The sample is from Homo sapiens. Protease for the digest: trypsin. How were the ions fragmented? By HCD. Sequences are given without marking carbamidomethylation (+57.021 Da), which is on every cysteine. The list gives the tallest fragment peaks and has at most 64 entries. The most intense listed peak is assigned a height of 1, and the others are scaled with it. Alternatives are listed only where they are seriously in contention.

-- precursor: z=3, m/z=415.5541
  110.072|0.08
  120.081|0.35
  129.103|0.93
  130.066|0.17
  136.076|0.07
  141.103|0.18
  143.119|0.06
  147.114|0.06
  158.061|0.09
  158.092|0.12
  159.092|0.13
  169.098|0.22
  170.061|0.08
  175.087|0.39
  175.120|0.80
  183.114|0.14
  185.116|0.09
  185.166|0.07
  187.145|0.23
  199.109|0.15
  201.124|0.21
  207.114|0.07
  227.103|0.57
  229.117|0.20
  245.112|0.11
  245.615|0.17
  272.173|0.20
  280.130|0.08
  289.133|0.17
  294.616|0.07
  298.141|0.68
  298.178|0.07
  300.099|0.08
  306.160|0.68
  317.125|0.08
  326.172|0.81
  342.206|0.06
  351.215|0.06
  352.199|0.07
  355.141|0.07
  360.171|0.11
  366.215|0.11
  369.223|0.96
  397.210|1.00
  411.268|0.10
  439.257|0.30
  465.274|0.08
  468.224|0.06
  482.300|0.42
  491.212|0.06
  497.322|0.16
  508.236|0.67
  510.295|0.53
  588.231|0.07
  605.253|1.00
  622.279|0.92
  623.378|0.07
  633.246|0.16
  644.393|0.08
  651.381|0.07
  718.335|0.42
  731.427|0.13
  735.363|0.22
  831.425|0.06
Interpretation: APEVILNWM[Oxidation]R (toss-up); else APEVILNW[Oxidation]MR (toss-up)
These differ only in where the modification sits.
Protein match: Mitogen-activated protein kinase 12 (MAPK12, P53778)
Ions assigned (top candidate):
175.120: y1
508.236: y3
622.279: y4
735.363: y5
169.098: b2
298.141: b3
397.210: b4
510.295: b5
623.378: b6
158.092: y1-NH3
491.212: y3-NH3
605.253: y4-NH3
718.335: y5-NH3
831.425: y6-NH3
280.130: b3-H2O
141.103: a2
482.300: a5
199.109: int. PE-CO
227.103: int. PE
326.172: int. PEV
342.206: int. EVI
439.257: int. PEVI
159.092: immonium W